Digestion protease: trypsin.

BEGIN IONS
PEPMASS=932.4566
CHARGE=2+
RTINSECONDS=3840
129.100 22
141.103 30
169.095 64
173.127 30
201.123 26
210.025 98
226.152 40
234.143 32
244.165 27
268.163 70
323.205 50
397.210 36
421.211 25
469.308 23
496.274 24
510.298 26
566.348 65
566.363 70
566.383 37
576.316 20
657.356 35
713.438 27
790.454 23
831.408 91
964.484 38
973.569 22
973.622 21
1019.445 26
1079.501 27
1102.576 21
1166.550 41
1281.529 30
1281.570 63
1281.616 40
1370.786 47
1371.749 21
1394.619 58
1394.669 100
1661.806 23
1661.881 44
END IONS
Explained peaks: y2 +SK (234.143) | y3 +Y (397.210) | y4 +L (510.298) | y5 +F (657.356) | y8 +GSY (964.484) | y9 +D (1079.501) | y10 +S (1166.550) | y11 +D (1281.570) | y12 +L (1394.669) | y15 +PAV (1661.806) | y15++ (831.408)
Proposed sequence: TTPAVLDSDGSYFLYSK (prob. 0.99)
Modifications: none
Elemental formula: C85H126N18O29
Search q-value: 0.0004
Observed mass: 1862.899 Da
Order not fixed by the main ion series: P3-V5, G10-Y12, S16-K17